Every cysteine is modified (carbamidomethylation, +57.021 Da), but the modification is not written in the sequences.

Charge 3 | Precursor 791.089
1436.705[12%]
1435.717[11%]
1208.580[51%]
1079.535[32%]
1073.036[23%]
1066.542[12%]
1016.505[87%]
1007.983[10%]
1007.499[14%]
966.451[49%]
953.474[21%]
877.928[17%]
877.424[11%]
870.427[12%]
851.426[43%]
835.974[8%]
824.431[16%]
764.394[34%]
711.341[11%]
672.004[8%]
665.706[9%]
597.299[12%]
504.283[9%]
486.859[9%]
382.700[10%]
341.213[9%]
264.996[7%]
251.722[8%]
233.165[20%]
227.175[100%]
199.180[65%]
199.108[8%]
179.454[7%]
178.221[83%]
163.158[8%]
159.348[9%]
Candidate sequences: {"IILPEGAK[+114.0429]NIEIDSPYEISR": "90%"}
Modifications: a diglycine remnant of ubiquitin on K8 | Elemental formula: C105H171N27O35 | Theoretical neutral mass: 2370.2431 Da | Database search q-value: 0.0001 | Protein: Dolichyl-diphosphooligosaccharide--protein glycosyltransferase subunit 1 (RPN1, P04843) | Taxon: Homo sapiens | Observed mass: 2370.245 Da
Matched peaks: {"764.394": "y6", "382.700": "y6²⁺", "851.426": "y7", "966.451": "y8", "1079.535": "y9", "1208.580": "y10", "1435.717": "y12", "1016.505": "y17²⁺", "1073.036": "y18²⁺", "227.175": "b2", "1007.499": "y17-H2O²⁺", "1007.983": "y17-NH3²⁺", "199.180": "a2", "597.299": "int. PEGAK[+114.0429]", "711.341": "int. PEGAK[+114.0429]N"}

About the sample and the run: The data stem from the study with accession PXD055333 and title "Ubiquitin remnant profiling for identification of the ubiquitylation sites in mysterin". Sample: Homo sapiens. Sample conditions: strain: HEK293T; material: cells; genotype: mysterin RING finger and RZ finger mutant (H4014N/H4509A) overexpression; extract: K-ε-GG ubiquitin remnant peptide enrichment. Cleavage enzyme: trypsin. Spectra from Orbitrap Fusion Lumos, fragmentation method HCD.